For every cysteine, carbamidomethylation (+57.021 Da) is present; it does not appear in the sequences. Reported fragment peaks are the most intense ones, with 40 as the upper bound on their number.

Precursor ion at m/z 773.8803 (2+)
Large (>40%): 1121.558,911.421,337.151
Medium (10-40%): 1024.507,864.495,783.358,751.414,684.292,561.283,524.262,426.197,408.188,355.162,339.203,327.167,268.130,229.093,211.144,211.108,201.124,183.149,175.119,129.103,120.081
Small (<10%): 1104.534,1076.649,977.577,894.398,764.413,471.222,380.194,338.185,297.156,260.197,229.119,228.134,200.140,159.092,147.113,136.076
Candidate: LN[Ammonia-loss]GSAPIQVCWYR
Assignment confidence: 65%
Not ruled out: other (confidence 35%)
Identified fragments:
- 136.08: imm. Y
- 159.09: imm. W
- 175.12: y1
- 183.15: internal-PI-CO
- 200.14: internal-QV-CO
- 211.11: b2
- 211.14: internal-PI
- 228.13: internal-QV
- 268.13: b3
- 327.17: a4
- 337.15: b4-H2O
- 338.19: y2
- 339.20: internal-PIQ
- 355.16: b4
- 408.19: b5-H2O
- 426.20: b5
- 524.26: y3
- 561.28: y8²⁺
- 684.29: y4
- 783.36: y5
- 894.40: y6-NH3
- 911.42: y6
- 1024.51: y7
- 1104.53: y8-NH3
- 1121.56: y8

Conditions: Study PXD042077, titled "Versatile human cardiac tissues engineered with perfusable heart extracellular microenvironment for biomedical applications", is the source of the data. The sample comes from Sus scrofa domesticus. Recorded for this sample: material: decellularized heart extracellular matrix hydrogel. Enzymatic digestion was performed using trypsin. The instrument in this experiment was Q Exactive HF; ions were fragmented by HCD.